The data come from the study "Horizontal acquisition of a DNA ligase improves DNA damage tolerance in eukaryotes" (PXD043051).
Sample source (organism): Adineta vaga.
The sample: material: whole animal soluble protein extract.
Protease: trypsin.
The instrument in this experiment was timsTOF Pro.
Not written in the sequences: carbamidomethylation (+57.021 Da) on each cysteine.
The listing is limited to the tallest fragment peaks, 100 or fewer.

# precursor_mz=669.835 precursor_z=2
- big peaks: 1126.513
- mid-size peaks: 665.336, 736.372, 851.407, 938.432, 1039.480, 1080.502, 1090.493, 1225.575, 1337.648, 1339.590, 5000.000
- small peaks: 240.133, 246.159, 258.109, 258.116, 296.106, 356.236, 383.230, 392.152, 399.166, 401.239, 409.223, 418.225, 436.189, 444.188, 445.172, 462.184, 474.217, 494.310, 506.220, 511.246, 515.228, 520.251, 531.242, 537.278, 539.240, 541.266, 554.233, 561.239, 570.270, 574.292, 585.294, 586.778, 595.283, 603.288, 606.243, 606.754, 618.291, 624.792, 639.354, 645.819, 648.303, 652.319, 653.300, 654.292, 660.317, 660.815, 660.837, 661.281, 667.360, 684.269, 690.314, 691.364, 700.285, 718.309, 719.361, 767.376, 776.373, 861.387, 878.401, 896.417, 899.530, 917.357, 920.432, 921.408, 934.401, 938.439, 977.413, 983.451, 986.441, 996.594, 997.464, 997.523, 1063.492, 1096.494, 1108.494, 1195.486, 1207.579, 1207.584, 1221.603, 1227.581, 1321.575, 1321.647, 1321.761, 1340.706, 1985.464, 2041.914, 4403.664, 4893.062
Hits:
1) IVSTSDAQQYAR [99%]
Modified residues: none
Calculated mass: 1337.6575 Da
Cleavages seen: 10 of 11
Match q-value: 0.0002
Matched peaks: 246.159 (y2), 383.230 (b4-H2O), 401.239 (b4), 409.223 (y3), 511.246 (y9-H2O²⁺), 520.251 (y9²⁺), 537.278 (y4), 585.294 (b6-H2O), 648.303 (y5-NH3), 660.837 (precursor-H2O²⁺), 665.336 (y5), 736.372 (y6), 851.407 (y7), 920.432 (y8-H2O), 921.408 (y8-NH3), 938.432 (y8), 1039.480 (y9), 1108.494 (y10-H2O), 1126.513 (y10), 1207.579 (y11-H2O), 1225.575 (y11)